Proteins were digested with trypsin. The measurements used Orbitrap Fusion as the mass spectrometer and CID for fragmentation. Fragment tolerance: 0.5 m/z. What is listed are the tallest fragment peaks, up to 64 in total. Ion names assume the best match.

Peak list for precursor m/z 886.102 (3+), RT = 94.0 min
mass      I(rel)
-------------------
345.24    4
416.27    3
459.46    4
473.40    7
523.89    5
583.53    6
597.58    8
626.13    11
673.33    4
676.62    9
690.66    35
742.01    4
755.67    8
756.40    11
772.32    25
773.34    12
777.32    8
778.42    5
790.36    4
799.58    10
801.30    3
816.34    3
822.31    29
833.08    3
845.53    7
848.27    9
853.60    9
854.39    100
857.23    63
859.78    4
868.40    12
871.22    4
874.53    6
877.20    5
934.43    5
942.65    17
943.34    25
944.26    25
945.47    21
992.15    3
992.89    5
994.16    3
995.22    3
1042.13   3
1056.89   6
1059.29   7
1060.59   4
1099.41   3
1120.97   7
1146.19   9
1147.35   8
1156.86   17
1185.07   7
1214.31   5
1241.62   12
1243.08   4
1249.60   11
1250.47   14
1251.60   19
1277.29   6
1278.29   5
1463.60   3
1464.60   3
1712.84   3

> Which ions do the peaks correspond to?
416.27 -> y3 | 673.33 -> y5 | 772.32 -> y6 | 1059.29 -> y9 | 1146.19 -> y10 | 1277.29 -> y11 | 1463.60 -> y13 | 1099.41 -> y17^2 | 1156.86 -> y18^2 | 816.34 -> b3 | 473.40 -> b4^2 | 523.89 -> b5^2 | 1250.47 -> b7 | 626.13 -> b7^2 | 690.66 -> b8^2 | 755.67 -> b9^2 | 799.58 -> b10^2 | 1712.84 -> b11 | 857.23 -> b11^2 | 943.34 -> b13^2 | 1120.97 -> b16^2 | 1185.07 -> b17^2 | 1241.62 -> b18^2 | 790.36 -> b10-H2O^2 | 773.34 -> y6+i | 1278.29 -> y11+i | 1464.60 -> y13+i

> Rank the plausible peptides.
(tmt)-DNK(tmt)ETFGEMSDGDVQEQLR - 0.99

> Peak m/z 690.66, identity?
mz=690.66; ion=b8^2; description=the first 8 residues (DNKETFGE), charge 2+